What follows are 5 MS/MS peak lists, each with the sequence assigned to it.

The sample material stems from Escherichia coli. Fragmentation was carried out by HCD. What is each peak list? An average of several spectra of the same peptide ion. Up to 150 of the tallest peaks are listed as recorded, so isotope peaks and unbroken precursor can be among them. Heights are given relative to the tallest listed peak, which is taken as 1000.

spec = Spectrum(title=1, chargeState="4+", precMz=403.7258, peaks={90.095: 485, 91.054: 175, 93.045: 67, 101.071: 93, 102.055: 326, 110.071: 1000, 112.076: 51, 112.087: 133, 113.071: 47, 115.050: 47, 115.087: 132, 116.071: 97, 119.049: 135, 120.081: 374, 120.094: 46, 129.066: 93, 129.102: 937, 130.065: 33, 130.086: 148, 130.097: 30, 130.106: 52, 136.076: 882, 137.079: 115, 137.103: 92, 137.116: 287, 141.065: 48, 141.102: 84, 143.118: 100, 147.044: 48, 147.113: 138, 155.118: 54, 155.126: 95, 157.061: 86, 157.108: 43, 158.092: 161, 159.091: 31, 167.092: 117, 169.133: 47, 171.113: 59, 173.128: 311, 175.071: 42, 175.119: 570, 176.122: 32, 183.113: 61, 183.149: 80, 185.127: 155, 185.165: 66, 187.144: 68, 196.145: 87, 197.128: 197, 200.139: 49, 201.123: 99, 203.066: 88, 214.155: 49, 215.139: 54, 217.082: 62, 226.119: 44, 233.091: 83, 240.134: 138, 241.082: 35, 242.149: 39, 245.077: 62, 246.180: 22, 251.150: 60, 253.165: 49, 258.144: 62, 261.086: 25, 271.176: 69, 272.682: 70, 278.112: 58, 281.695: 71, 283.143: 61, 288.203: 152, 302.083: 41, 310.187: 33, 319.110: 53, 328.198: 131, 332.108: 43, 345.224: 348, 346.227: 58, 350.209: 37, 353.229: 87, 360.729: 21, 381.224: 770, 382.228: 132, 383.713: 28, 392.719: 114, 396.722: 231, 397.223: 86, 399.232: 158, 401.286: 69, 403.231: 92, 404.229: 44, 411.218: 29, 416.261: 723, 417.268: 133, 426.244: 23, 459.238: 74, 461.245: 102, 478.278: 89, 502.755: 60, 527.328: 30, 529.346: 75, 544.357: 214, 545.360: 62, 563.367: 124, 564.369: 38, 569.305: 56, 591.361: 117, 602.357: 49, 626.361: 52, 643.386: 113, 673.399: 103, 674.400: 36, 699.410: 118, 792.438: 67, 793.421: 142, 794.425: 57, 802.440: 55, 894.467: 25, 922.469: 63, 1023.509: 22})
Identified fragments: y1 +R = 175.119, y2 +L = 288.203, y3 +G = 345.224, y4 +A = 416.261, y5 +K = 544.357, y5^2 = 272.682, y6 +E = 673.399, y7 +E = 802.440, y8^2 +D = 459.238, y9^2 +S = 502.755, b2 +QI = 242.149, y1-18 = 157.108, y1-17 = 158.092, y2-17 = 271.176, y3-17 = 328.198, y5-17 = 527.328, y7-18^2 = 392.719, b3-17 = 381.224, b4-17 = 478.278, b5-17 = 591.361, b7-18 = 792.438, b7-17 = 793.421, b7-18^2 = 396.722, b8-17 = 922.469, b8-18^2 = 461.245, a1 = 101.071, a2 = 214.155, SDE internal = 332.108, immonium E = 102.055, immonium R-17 = 112.087, y1 13C = 176.122, y3 13C = 346.227, b3-17 13C = 382.228, b7-18^2 13C = 397.223, y4 13C = 417.268, y5 13C = 545.360, y6 13C = 674.400, b7-17 13C = 794.425
Best candidate: QIRPLSDEEKAGLR - 99%
Chemical formula: C68H118N22O23; Taxon: Escherichia coli

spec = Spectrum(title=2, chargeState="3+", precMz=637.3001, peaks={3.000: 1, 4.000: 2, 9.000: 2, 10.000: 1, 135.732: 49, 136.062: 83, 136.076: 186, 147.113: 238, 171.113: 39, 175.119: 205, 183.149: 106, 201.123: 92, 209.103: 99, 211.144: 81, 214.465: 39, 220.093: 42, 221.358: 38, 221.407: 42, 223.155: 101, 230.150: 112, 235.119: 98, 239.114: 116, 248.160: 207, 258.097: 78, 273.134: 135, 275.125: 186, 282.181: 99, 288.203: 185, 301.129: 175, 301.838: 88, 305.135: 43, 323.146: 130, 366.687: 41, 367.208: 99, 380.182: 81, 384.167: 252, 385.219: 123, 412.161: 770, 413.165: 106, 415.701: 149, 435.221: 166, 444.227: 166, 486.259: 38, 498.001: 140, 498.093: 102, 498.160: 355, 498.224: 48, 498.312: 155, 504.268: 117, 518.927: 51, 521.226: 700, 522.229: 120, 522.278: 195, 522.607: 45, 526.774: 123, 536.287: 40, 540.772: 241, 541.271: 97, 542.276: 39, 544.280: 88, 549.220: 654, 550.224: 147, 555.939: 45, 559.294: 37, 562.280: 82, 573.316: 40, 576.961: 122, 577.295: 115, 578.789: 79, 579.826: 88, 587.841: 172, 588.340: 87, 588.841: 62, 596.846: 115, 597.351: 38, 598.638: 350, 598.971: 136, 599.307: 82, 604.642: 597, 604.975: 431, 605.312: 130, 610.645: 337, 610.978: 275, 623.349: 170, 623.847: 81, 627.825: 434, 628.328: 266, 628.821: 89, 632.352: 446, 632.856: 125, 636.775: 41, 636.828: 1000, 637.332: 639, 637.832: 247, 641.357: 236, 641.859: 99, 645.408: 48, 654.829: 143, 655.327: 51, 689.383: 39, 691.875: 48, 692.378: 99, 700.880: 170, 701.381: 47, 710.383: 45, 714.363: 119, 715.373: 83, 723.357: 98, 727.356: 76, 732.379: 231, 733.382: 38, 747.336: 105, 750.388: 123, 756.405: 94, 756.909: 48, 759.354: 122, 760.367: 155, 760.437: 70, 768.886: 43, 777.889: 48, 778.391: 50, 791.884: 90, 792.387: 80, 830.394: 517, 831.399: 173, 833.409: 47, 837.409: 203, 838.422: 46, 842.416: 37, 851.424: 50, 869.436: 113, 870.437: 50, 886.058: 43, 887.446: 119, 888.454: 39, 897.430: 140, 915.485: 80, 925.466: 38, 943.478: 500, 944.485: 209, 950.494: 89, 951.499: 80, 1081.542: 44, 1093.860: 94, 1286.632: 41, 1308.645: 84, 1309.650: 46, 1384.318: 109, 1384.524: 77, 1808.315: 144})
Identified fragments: y1 +K = 147.113, y2 +T = 248.160, b3 +Q[-17.0265]YH = 412.161, b4 +H = 549.220, b6 +PL = 759.354, b6^2 = 380.182, b7 +A = 830.394, b7^2 = 415.701, b8 +I = 943.478, b9^2 +H = 540.772, b11 +LD = 1308.645, b11^2 = 654.829, b12^2 +H = 723.357, y2-18 = 230.150, b8-18 = 925.466, a3 = 384.167, a4 = 521.226, a8 = 915.485, parent-98^3 = 604.642, PLA internal = 282.181, PLAIHL internal = 645.408, immonium Y = 136.076, b3 13C = 413.165, a4 13C = 522.229, b9^2 13C = 541.271, b4 13C = 550.224, parent-98^3 13C = 604.975, parent-98^3 13C2 = 605.312, b11^2 13C = 655.327, b7 13C = 831.399, b8 13C = 944.485, b11 13C = 1309.650
Best candidate: Q[-17.0265]YHHPLAIHLDHH[+79.9663]TK - 99%
Chemical formula: C84H121N26O24P; Taxon: Escherichia coli

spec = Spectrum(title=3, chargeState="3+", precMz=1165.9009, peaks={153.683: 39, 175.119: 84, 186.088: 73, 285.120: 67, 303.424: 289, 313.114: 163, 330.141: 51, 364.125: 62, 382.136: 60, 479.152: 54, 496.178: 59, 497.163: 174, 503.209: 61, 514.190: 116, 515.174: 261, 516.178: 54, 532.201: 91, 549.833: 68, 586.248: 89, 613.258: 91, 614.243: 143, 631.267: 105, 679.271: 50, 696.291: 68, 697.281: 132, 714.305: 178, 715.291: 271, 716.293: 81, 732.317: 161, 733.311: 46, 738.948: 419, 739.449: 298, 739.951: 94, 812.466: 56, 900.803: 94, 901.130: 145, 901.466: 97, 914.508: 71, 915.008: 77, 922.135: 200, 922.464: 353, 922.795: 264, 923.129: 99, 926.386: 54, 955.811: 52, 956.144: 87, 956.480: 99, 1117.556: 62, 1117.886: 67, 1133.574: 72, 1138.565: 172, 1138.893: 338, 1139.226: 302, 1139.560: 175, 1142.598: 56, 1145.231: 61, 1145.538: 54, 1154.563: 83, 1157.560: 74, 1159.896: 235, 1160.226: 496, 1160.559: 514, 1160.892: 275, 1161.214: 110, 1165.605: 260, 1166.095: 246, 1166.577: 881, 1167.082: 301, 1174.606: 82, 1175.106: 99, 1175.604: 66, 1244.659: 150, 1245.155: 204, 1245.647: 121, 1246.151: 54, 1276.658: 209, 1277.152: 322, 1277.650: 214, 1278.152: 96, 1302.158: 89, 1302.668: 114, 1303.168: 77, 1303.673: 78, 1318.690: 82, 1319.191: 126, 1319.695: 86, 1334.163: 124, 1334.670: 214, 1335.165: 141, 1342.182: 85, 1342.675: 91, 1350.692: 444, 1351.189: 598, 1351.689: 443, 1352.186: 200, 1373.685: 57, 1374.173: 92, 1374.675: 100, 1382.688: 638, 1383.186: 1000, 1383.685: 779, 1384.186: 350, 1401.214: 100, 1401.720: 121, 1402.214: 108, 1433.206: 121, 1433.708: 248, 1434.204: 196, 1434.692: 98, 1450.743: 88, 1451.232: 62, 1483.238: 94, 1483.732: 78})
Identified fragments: y1 +R = 175.119, y9^2 = 549.833, y13^2 = 738.948, y14^2 +M[+15.9949] = 812.466, y21^2 = 1174.606, y23^2 +GF = 1276.658, y24^2 +N[+0.9840] = 1334.163, y25^2 +P = 1382.688, y26^2 +T = 1433.206, b2 +QG = 186.088, b4 +GS = 330.141, b6 +SD = 532.201, b7 +V = 631.267, b8 +T = 732.317, y21-64^2 = 1142.598, y23-64^2 = 1244.659, y24-64^2 = 1302.158, y25-64^2 = 1350.692, y25-18^2 = 1373.685, y26-64^2 = 1401.214, b4-17 = 313.114, b6-18 = 514.190, b6-17 = 515.174, b7-18 = 613.258, b7-17 = 614.243, b8-18 = 714.305, b8-17 = 715.291, b10-18 = 926.386, parent-18^3 = 1159.896, b6-17 13C = 516.178, b8-17 13C = 716.293, b8 13C = 733.311, y13^2 13C = 739.449, y13^2 13C2 = 739.951, parent-18^3 13C = 1160.226, parent-18^3 13C2 = 1160.559, parent-18^3 13C3 = 1160.892, y21^2 13C = 1175.106, y21^2 13C2 = 1175.604, y23-64^2 13C = 1245.155, y23-64^2 13C2 = 1245.647, y23-64^2 13C3 = 1246.151, y23^2 13C = 1277.152, y23^2 13C2 = 1277.650, y23^2 13C3 = 1278.152, y24-64^2 13C = 1302.668, y24-64^2 13C2 = 1303.168, y24-64^2 13C3 = 1303.673, y24^2 13C = 1334.670, y24^2 13C2 = 1335.165, y25-64^2 13C = 1351.189, y25-64^2 13C2 = 1351.689, y25-64^2 13C3 = 1352.186, y25-18^2 13C = 1374.173, y25-18^2 13C2 = 1374.675, y25^2 13C = 1383.186, y25^2 13C2 = 1383.685, y25^2 13C3 = 1384.186, y26-64^2 13C = 1401.720, y26-64^2 13C2 = 1402.214, y26^2 13C = 1433.708, y26^2 13C2 = 1434.204, y26^2 13C3 = 1434.692
Best candidate: QGGSSDVTPN[+0.9840]GFSAM[+15.9949]NTGFM[+15.9949]PPLAAIERIEVIR - 90%
Chemical formula: C150H239N41O51S2

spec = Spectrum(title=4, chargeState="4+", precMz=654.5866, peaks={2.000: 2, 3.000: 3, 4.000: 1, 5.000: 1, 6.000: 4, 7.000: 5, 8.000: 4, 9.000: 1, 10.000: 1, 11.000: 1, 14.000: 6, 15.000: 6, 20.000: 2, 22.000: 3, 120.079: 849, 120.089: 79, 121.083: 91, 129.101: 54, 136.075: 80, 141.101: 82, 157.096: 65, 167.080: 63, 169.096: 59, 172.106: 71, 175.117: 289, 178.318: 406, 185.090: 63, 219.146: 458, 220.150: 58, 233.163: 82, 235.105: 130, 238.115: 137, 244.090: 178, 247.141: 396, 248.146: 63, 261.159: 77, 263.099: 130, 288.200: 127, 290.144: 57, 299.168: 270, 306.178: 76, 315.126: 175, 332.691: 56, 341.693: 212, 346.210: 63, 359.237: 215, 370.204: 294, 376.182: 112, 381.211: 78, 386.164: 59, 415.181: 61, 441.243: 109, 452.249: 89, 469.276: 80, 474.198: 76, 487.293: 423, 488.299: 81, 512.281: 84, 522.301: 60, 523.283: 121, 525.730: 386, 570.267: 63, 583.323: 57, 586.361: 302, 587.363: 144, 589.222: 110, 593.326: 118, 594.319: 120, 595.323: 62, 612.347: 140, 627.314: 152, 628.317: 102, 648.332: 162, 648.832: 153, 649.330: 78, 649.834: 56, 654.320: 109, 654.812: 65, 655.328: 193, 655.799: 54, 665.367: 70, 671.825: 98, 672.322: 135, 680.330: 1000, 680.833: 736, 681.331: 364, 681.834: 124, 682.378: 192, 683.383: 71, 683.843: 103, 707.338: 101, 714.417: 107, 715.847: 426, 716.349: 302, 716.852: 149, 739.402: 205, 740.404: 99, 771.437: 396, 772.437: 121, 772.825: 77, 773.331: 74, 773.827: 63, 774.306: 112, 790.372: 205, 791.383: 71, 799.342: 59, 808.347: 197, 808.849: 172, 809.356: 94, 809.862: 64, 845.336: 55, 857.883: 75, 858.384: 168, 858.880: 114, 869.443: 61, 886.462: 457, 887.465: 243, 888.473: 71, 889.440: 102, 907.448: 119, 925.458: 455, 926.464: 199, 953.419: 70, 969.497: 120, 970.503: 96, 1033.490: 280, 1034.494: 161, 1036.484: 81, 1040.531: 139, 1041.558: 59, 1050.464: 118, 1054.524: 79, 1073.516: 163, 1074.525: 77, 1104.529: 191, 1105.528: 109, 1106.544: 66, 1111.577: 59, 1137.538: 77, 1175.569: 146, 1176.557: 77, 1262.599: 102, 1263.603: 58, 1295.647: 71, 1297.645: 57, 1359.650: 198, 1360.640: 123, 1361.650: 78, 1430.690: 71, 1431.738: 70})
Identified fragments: y1 +R = 175.117, y2 +I = 288.200, y3 +A = 359.237, y4 +Q = 487.293, y5 +V = 586.361, y6 +Q = 714.417, y7 +G = 771.437, y8 +D = 886.462, y9 +M[+15.9949] = 1033.490, y10 +A = 1104.529, y11 +A = 1175.569, y12 +S = 1262.599, y13 +P = 1359.650, y13^2 = 680.330, y14 +A = 1430.690, y14^2 = 715.847, b3 +QAV = 299.168, b5 +VA = 469.276, b8 +AAA = 682.378, b9 +G = 739.402, b11 +AD = 925.458, y8-17 = 869.443, y9-64 = 969.497, y10-64 = 1040.531, y11-64 = 1111.577, y13-64 = 1295.647, y13-64^2 = 648.332, y14-64^2 = 683.843, y14-17^2 = 707.338, b4-17 = 381.211, b5-17 = 452.249, b6-18 = 522.301, b6-17 = 523.283, b7-18 = 593.326, b7-17 = 594.319, b11-18 = 907.448, b12-18 = 1054.524, a2 = 172.106, AP-28 internal = 141.101, PS-28 internal = 157.096, PS-18 internal = 167.080, AP internal = 169.096, PS internal = 185.090, FI-28 internal = 233.163, DF-28 internal = 235.105, GAD internal = 244.090, FI internal = 261.159, DF internal = 263.099, AGAD internal = 315.126, DFI internal = 376.182, PSAAM[+15.9949] internal = 474.198, PSAAM[+15.9949]D internal = 589.222, immonium F = 120.079, immonium F 13C = 121.083, y4 13C = 488.299, y5 13C = 587.363, b7-17 13C = 595.323, y13-64^2 13C = 648.832, y13-64^2 13C2 = 649.330, y13-64^2 13C3 = 649.834, y13^2 13C = 680.833, y13^2 13C2 = 681.331, y13^2 13C3 = 681.834, b8 13C = 683.383, y14^2 13C = 716.349, y14^2 13C2 = 716.852, b9 13C = 740.404, y7 13C = 772.437, y8 13C = 887.465, y8 13C2 = 888.473, b11 13C = 926.464, y9-64 13C = 970.503, y9 13C = 1034.494, y10 13C = 1105.528, y10 13C2 = 1106.544, y11 13C = 1176.557, y12 13C = 1263.603, y13 13C = 1360.640, y13 13C2 = 1361.650
Best candidate: QAVVAAAAGADFIAPSAAM[+15.9949]DGQVQAIR - 99%
Chemical formula: C112H183N33O37S; Taxon: Escherichia coli

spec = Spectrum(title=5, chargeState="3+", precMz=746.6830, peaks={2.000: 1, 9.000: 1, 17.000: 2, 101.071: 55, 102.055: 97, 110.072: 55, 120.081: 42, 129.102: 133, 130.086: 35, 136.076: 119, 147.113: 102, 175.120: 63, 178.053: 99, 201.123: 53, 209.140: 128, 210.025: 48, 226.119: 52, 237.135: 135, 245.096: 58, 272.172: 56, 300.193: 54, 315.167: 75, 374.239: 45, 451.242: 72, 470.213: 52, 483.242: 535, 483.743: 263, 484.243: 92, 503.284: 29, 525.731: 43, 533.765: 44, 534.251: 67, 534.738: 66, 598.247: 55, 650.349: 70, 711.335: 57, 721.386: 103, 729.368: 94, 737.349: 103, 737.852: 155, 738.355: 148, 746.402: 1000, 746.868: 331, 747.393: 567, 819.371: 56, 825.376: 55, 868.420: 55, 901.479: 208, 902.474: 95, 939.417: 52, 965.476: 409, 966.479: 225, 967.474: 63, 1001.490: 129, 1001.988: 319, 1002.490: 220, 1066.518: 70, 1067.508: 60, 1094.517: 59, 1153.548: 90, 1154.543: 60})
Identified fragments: y1 +K = 147.113, y3 +NI = 374.239, y4 +E = 503.284, y5 +F = 650.349, y6 +A = 721.386, y7 +M[+15.9949] = 868.420, y8 +P = 965.476, y8^2 = 483.242, y9 +T = 1066.518, y9^2 = 533.765, y10 +S = 1153.548, y1-18 = 129.102, y1-17 = 130.086, y8-64 = 901.479, y8-64^2 = 451.242, b6-17 = 598.247, b7-17 = 711.335, b8-17 = 825.376, b9-17 = 939.417, b9-17^2 = 470.213, b10-17^2 = 534.738, a1 = 101.071, PM[+15.9949] internal = 245.096, EGK internal = 315.167, immonium E = 102.055, immonium F = 120.081, y8^2 13C = 483.743, y8^2 13C2 = 484.243, y8-64 13C = 902.474, y8 13C = 966.479, y8 13C2 = 967.474, y9 13C = 1067.508, y10 13C = 1154.543
Best candidate: QGEGKDLNNESTPM[+15.9949]AFENIK - 90%
Chemical formula: C93H148N26O36S; Taxon: Escherichia coli